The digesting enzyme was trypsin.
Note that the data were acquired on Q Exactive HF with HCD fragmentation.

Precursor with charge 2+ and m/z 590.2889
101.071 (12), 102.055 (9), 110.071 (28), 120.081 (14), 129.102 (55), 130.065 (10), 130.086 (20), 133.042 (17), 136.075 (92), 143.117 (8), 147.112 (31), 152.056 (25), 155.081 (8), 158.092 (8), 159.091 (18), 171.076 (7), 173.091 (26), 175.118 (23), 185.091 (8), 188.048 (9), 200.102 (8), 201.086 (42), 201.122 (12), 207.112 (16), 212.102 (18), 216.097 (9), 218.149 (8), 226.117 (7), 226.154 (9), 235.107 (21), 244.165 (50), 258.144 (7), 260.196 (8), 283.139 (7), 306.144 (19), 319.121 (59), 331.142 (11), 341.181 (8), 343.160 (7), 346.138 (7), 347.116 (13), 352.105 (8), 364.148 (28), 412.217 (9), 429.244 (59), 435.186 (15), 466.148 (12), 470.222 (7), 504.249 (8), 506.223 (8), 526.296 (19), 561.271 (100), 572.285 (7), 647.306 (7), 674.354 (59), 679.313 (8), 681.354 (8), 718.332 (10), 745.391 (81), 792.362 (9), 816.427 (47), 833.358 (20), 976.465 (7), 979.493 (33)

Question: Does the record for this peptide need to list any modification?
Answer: No, none.

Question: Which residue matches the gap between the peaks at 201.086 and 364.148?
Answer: The residue mass of tyrosine (Y) is 163.063, which matches the gap of 163.062.

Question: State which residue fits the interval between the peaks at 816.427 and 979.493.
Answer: Observed difference: 163.066. Matching residue: tyrosine (Y). Residue mass: 163.063.

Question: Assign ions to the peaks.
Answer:
- 175.118: y1 +R
- 504.249: y5
- 561.271: y6 +G
- 674.354: y7 +I
- 745.391: y8 +A
- 816.427: y9 +A
- 979.493: y10 +Y
- 201.086: b2 +AE
- 364.148: b3 +Y
- 435.186: b4 +A
- 506.223: b5 +A
- 158.092: y1-NH3
- 346.138: b3-H2O
- 173.091: a2
- 207.112: YA-CO internal
- 216.097: SGA internal
- 235.107: YA internal
- 306.144: YAA internal
- 102.055: E immonium
- 136.075: Y immonium

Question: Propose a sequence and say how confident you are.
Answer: {"AEYAAIGNSGAR": "secure"}

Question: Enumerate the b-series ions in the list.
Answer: b2, b3, b4 and b5.

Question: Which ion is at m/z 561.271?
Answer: m/z 561.271 is labelled y6, which refers to the last 6 residues (GNSGAR), charge 1+.